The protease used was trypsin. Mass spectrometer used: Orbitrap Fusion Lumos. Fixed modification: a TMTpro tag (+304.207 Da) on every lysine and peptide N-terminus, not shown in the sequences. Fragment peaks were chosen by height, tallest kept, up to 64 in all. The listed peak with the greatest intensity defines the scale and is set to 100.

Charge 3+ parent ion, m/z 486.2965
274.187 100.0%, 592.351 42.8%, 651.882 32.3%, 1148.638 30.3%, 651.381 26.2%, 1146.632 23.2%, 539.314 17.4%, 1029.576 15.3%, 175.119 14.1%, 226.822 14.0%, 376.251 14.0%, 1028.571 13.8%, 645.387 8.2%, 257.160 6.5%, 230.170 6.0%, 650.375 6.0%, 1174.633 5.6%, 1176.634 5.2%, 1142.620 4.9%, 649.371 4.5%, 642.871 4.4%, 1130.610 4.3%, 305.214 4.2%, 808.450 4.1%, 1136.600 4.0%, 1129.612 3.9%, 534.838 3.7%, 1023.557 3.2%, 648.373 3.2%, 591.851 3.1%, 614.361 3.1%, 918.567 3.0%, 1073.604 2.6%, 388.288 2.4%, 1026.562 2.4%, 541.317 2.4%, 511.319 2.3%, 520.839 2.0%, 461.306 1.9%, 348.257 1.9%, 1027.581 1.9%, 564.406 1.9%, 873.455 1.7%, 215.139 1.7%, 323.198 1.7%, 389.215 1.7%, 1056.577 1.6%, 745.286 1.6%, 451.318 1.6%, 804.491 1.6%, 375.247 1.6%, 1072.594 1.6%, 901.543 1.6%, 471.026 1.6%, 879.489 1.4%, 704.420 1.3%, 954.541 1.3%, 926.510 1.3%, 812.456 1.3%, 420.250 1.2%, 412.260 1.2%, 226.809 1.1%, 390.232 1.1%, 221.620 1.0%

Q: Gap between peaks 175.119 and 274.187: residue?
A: gap=99.068; residue=valine (V); residue mass=99.068

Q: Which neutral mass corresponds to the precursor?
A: Neutral mass: 1455.868 Da; formula: (m/z − 1.00728) × 3.

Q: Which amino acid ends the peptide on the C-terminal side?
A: Arginine, symbol R.

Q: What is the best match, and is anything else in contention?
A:
- AYPKDVR: secure

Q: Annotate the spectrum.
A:
- 175.119: y1
- 274.187: y2
- 389.215: y3
- 918.567: y5
- 541.317: y6^2
- 376.251: b1
- 539.314: b2
- 534.838: b4^2
- 592.351: b5^2
- 257.160: y2-17
- 804.491: y4-17
- 901.543: y5-17
- 348.257: a1
- 511.319: a2
- 645.387: int PKD
- 808.450: int YPKD
- 305.214: tag ion

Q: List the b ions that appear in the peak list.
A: b1, b2, b4 and b5.

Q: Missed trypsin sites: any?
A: 1, located after K4.